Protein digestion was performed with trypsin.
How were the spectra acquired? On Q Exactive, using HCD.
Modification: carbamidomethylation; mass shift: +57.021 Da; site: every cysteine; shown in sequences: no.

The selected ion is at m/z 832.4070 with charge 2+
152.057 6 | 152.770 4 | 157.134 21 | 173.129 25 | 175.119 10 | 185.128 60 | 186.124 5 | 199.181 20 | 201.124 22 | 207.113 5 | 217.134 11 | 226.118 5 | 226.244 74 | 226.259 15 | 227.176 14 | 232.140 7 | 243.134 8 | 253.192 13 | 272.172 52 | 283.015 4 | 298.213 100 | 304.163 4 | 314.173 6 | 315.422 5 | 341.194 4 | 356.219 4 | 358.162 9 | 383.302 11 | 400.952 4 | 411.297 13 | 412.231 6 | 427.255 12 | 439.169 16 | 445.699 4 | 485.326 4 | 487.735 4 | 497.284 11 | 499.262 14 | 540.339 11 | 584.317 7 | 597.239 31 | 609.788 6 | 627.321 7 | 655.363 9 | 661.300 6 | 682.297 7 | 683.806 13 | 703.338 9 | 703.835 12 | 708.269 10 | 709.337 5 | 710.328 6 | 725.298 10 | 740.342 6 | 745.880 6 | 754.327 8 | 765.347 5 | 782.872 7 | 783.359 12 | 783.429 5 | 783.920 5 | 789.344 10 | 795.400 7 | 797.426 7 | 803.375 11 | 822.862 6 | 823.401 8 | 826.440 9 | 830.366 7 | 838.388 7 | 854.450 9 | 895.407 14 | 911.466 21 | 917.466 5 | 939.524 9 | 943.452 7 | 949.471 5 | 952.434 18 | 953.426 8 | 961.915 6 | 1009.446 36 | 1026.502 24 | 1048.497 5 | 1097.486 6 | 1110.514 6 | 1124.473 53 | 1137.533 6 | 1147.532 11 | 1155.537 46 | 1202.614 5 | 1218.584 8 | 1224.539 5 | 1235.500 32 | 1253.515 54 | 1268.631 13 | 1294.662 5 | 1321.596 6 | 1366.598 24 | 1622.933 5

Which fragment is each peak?
y1: 175.119
y2: 272.172
y3: 439.169
y5: 597.239
y6: 725.298
y7: 838.388
y8: 895.407
y9: 952.434
y10: 1009.446
y11: 1124.473
y12: 1253.515
y13: 1366.598
y13^2+: 683.806
y14^2+: 740.342
b2: 185.128
b3: 298.213
b4: 411.297
b5: 540.339
b6: 655.363
b10: 939.524
y3-98: 341.194
y4-98: 412.231
y5-98: 499.262
y6-98: 627.321
y6-17: 708.269
y8-98: 797.426
y9-98: 854.450
y10-98: 911.466
y11-98: 1026.502
y12-98: 1155.537
y12-18: 1235.500
y13-98: 1268.631
b14-98: 1294.662
a2: 157.134
a4: 383.302
precursor-18^2+: 823.401
int(LL-28): 199.181
int(LL): 227.176
int(IE): 243.134
int(LIE): 356.219
int(IED): 358.162

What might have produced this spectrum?
ALLIEDGGGLQSAS(+79.97)PR, almost certain